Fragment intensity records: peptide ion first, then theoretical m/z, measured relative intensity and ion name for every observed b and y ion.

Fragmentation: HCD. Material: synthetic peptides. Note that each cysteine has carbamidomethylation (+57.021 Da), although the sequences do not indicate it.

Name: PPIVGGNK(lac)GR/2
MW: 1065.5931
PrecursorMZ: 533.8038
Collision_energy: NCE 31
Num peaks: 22
175.119 11 y1
195.113 11 b2
232.140 3 y2
308.197 24 b3
330.675 1 y6(2+)
380.209 4 y7(2+)
407.265 19 b4
418.237 1 b8(2+)
432.257 2 y3
436.751 1 y8(2+)
464.287 2 b5
485.277 72 y9(2+)
521.308 1 b6
546.299 1 y4
603.321 10 y5
635.351 2 b7
660.342 81 y6
759.411 100 y7
835.467 1 b8
872.495 38 y8
892.489 1 b9
969.548 58 y9

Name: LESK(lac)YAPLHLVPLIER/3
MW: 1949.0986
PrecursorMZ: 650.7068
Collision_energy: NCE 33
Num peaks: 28
175.119 24 y1
243.134 40 b2
304.162 3 y2
314.195 3 y5(2+)
330.166 5 b3
417.246 6 y3
488.801 36 y8(2+)
530.282 3 b4
530.330 4 y4
545.343 4 y9(2+)
556.293 3 b9(2+)
593.869 45 y10(2+)
627.382 100 y5
629.388 34 y11(2+)
710.919 26 y12(2+)
726.451 53 y6
810.977 8 y13(2+)
839.535 62 y7
854.493 49 y14(2+)
919.015 11 y15(2+)
974.519 4 b8
976.594 37 y8
1089.678 10 y9
1111.578 2 b9
1186.731 58 y10
1257.768 12 y11
1420.831 10 y12
1533.868 3 b13

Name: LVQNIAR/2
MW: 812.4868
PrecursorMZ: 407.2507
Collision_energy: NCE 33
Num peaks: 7
175.119 30 y1
213.160 9 b2
246.156 16 y2
359.240 9 y3
473.283 28 y4
601.342 100 y5
700.410 23 y6

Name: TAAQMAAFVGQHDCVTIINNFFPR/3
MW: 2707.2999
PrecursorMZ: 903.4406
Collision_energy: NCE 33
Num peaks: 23
173.092 100 b2
175.119 76 y1
244.129 26 b3
272.172 38 y2
372.188 37 b4
419.240 16 y3
680.352 30 y5
794.394 53 y6
816.901 24 y13(2+)
907.478 64 y7
909.441 33 y15(2+)
958.975 17 y16(2+)
1020.562 37 y8
1032.510 16 y17(2+)
1068.028 41 y18(2+)
1103.547 34 y19(2+)
1121.610 95 y9
1169.067 40 y20(2+)
1213.578 73 b12
1380.709 38 y11
1495.736 53 y12
1632.795 36 y13
1817.875 36 y15

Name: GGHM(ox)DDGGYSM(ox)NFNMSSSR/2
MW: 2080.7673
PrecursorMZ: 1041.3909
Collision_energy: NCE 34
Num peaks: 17
175.119 21 y1
252.109 100 b3
262.151 9 y2
349.183 13 y3
399.145 21 b4
436.215 31 y4
514.171 12 b5
567.255 19 y5
629.198 10 b6
681.298 36 y6
828.367 20 y7
942.410 29 y8
1089.445 5 y9
1176.477 10 y10
1453.583 16 y13
1568.610 9 y14
1683.637 11 y15

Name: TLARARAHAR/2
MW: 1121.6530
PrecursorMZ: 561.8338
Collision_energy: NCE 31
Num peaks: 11
175.119 54 y1
215.139 45 b2
246.156 61 y2
257.161 1 b5(2+)
383.215 100 y3
419.249 2 y7(2+)
454.252 2 y4
610.353 1 y5
740.453 3 b7
877.511 11 b8
948.549 6 b9

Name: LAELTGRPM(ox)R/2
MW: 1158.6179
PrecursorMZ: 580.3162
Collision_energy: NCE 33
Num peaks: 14
175.119 84 y1
185.128 98 b2
314.171 100 b3
367.192 4 y6(2+)
419.207 25 y3
423.734 46 y7(2+)
427.255 11 b4
488.256 24 y8(2+)
523.774 21 y9(2+)
733.377 15 y6
741.425 36 b7
838.478 5 b8
975.504 9 y8
985.514 24 b9

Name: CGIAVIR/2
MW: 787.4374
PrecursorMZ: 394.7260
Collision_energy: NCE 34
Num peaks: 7
175.119 69 y1
218.059 79 b2
288.203 14 y2
331.143 50 b3
458.309 100 y4
571.393 42 y5
628.414 56 y6

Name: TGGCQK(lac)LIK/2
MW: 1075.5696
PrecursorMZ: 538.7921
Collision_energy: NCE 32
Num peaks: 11
147.113 100 y1
159.076 62 b2
216.098 14 b3
260.197 40 y2
373.281 12 y3
459.758 12 y7(2+)
488.268 2 y8(2+)
573.397 21 y4
701.456 28 y5
918.508 17 y7
975.529 28 y8

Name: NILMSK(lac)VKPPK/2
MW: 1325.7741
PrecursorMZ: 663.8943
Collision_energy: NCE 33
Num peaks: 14
147.113 23 y1
228.134 48 b2
244.166 24 y2
341.218 100 y3
469.313 14 y4
472.259 4 b4
493.789 7 y8(2+)
550.331 20 y9(2+)
568.382 6 y5
768.498 7 y6
855.530 33 y7
858.475 7 b7
986.570 42 y8
1099.654 50 y9

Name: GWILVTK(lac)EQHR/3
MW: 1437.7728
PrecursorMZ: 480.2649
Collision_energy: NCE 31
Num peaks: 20
156.593 1 y2(2+)
175.119 58 y1
244.108 100 b2
285.143 2 y4(2+)
312.178 13 y2
357.192 10 b3
385.201 19 y5(2+)
435.725 43 y6(2+)
440.236 13 y3
485.259 47 y7(2+)
541.801 46 y8(2+)
564.308 1 b9(2+)
569.279 25 y4
598.343 41 y9(2+)
691.383 2 y10(2+)
769.395 15 y5
870.443 54 y6
969.511 21 y7
999.551 1 b8
1082.595 5 y8

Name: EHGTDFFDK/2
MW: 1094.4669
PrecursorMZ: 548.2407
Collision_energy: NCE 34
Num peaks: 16
147.113 56 y1
262.140 53 y2
267.109 64 b2
324.130 12 b3
409.208 36 y3
425.178 2 b4
483.719 48 y8(2+)
540.205 7 b5
556.277 29 y4
671.304 12 y5
687.273 16 b6
772.351 13 y6
829.373 100 y7
834.342 6 b7
949.369 5 b8
966.432 2 y8

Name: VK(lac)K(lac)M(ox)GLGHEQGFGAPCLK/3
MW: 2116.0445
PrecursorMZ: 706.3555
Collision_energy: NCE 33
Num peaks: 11
147.113 50 y1
260.197 31 y2
300.192 100 b2
500.308 34 b3
506.268 8 b8(2+)
645.339 16 y6
650.809 29 y12(2+)
849.419 66 b15(2+)
849.429 17 y8
929.435 11 b16(2+)
1300.610 11 y12

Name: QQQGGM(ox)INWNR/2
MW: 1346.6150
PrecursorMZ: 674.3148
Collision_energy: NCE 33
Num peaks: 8
175.119 100 y1
257.124 59 b2
289.162 54 y2
475.241 45 y3
589.284 71 y4
702.368 33 y5
963.447 23 y8
1091.505 18 y9